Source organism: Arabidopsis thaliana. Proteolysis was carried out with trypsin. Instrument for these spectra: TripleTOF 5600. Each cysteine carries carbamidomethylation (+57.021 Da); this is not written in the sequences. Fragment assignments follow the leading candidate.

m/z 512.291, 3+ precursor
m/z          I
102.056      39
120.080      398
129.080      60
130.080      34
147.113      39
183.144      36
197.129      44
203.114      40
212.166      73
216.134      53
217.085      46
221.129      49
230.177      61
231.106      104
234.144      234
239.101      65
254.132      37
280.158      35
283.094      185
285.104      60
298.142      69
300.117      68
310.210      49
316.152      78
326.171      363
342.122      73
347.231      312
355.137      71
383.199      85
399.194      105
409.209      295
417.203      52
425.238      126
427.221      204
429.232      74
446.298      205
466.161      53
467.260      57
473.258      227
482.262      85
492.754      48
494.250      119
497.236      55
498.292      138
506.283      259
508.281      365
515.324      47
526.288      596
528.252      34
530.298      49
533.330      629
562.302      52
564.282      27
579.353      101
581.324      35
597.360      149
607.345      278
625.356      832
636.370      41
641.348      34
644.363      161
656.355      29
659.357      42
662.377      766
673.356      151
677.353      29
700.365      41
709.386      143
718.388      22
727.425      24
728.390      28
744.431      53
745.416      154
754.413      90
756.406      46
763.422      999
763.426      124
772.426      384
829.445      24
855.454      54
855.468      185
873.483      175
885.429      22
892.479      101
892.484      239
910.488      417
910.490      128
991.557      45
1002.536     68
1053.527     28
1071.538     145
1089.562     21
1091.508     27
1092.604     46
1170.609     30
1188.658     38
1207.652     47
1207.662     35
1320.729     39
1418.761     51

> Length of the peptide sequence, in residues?
14 residues.

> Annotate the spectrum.
147.113  y1
234.144  y2
347.231  y3
446.298  y4
533.330  y5
662.377  y6
763.422  y7
910.488  y8
718.388  y13++
197.129  b2
310.210  b3
425.238  b4
526.288  b5
625.356  b6
772.426  b7
873.483  b8
1089.562  b10
216.134  y2-H2O
515.324  y5-H2O
644.363  y6-H2O
745.416  y7-H2O
892.479  y8-H2O
991.557  y9-H2O
1092.604  y10-H2O
1418.761  y13-NH3
709.386  y13-H2O++
508.281  b5-H2O
607.345  b6-H2O
754.413  b7-H2O
855.454  b8-H2O
1071.538  b10-H2O
1170.609  b11-H2O
498.292  a5
597.360  a6
744.431  a7
506.283  parent-H2O+++
298.142  internal DTV-H2O
316.152  internal DTV
326.171  internal PLD
427.221  internal PLDT
429.232  internal LDTV
673.356  internal PLDTVF
102.056  Imm-E
120.080  Imm-F

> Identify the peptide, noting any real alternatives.
VPLDTVFTESVLSK, 99%

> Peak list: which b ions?
b2, b3, b4, b5, b6, b7, b8 and b10.

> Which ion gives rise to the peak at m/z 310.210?
The identity of the m/z 310.210 peak is b3: the first 3 residues (VPL), charge 1+.

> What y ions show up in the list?
y1, y2, y3, y4, y5, y6, y7, y8 and y13.

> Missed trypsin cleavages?
No, none.